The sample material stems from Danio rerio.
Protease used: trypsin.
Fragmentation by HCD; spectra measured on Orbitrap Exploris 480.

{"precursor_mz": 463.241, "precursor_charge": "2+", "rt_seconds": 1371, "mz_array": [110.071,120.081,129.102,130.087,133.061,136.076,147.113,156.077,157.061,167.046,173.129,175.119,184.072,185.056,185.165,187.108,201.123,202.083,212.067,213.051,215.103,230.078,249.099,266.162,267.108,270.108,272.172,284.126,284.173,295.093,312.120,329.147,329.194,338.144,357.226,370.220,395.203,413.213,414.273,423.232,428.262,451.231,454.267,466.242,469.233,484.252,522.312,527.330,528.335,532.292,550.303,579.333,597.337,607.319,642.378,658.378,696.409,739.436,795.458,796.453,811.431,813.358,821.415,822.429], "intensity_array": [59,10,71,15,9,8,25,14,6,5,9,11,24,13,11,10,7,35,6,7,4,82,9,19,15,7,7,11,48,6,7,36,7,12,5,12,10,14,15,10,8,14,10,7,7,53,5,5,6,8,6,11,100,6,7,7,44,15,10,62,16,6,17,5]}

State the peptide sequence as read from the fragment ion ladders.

Precursor m/z = 463.241, charge = 2+, neutral mass = 924.467 Da.

y ions: C-terminus first, starting mass water plus a proton (19.018):
y1 147.113: +128.095 = K
y2 284.173: +137.060 = H
y3 413.213: +129.040 = E
y4 484.252: +71.039 = A
y5 597.337: +113.085 = L/I
y6 696.409: +99.072 = V
y7 811.431: +115.022 = D
The last y ion falls 114.04 short of MH+, which corresponds to N

b series, N-terminal end first, starting from the mass of a proton (1.007):
b2 230.078: +229.071 = perhaps D + N (order unknown)
b3 329.147: +99.069 = V

NDVLAEHK is the matched peptide, and its calculated mass is 924.466 Da. The ladders do not distinguish L from I.

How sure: firm
Fragment matches:
y5: 597.337
b2: 230.078
y1-H2O: 129.102
Imm-H: 110.071
y4: 484.252
y2: 284.173
y6: 696.409
b3: 329.147
a2: 202.083
y1: 147.113
y2-H2O: 266.162
y7: 811.431
internal EH: 267.108
y1-NH3: 130.087
y3: 413.213
internal LAEH: 451.231
internal AEH: 338.144
y5-H2O: 579.333
y3-H2O: 395.203
internal DV-CO: 187.108
internal EH-H2O: 249.099
b2-NH3: 213.051
y4-H2O: 466.242
b3-NH3: 312.120
b2-H2O: 212.067
internal DV: 215.103